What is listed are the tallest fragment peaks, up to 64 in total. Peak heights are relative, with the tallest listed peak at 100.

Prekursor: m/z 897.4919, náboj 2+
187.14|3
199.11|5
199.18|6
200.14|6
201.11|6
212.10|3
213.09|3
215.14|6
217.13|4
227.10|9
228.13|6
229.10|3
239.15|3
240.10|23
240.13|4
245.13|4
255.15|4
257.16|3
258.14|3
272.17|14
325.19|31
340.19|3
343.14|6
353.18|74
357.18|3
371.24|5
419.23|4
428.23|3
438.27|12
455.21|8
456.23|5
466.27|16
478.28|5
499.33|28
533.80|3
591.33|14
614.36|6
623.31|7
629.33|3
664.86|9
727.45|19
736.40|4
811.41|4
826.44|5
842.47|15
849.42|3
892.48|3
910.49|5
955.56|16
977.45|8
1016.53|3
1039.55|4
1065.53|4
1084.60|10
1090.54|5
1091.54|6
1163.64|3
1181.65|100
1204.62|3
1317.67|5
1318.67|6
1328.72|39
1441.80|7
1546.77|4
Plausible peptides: {"SLLTPLNLEIDPNAQR": "50%", "other": "50%"}
Precursor neutral mass: 1792.969 Da
Fragment matches: no ion series assigned
Likely also present: KQPLPFTTSLLQQAASNQLGFGSQK, charge 3, m/z 897.14; its peaks: b2 (257.16); y4 (419.23); y6 (623.31); y7 (736.40); y10 (1065.53)

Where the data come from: Sample species: Chlorobaculum tepidum TLS. Experimental condition: material: whole cell lysate; time: 40 hours post incubation. The peptides result from digestion with trypsin. Fragmentation: HCD.